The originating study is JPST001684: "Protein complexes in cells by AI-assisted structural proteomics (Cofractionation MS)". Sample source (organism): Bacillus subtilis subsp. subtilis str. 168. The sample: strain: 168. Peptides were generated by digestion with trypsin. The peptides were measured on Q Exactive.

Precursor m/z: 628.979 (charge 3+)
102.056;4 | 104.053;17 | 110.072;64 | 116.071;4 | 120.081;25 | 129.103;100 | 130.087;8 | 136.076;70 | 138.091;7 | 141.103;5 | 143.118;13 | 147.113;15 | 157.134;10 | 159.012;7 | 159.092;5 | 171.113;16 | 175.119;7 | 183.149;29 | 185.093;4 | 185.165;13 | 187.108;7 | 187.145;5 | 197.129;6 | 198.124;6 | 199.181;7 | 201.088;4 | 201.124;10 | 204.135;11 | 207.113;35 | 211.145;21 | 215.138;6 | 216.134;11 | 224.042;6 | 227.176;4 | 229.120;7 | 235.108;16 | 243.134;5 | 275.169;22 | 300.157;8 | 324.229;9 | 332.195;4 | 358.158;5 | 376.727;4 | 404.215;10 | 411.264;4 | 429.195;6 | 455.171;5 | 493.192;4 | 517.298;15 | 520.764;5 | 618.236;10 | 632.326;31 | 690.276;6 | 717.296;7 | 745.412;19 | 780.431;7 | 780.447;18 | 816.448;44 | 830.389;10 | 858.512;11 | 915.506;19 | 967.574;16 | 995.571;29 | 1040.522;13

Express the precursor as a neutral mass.
1883.915 Da = 3 × (m/z − 1.00728).

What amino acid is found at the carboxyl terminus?
That is lysine (K).

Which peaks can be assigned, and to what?
y1 = 147.113; y2 = 204.135; y3 = 275.169; y3 2+ = 138.091; y4 = 404.215; y5 = 517.298; y6 = 632.326; y7 = 745.412; y8 = 816.448; y9 = 915.506; b2 = 235.108; b4 = 493.192; y1-H2O = 129.103; y1-NH3 = 130.087; y2-NH3 = 187.108; a2 = 207.113; internal-AID = 300.157; internal-DLE = 358.158; internal-DLEA = 429.195; imm(E) = 102.056; imm(Y) = 136.076

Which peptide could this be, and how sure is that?
AYEEAGYSVVAIDLEAGK, near certain

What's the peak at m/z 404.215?
m/z 404.215 is labelled y4, which refers to the last 4 residues (EAGK), charge 1+.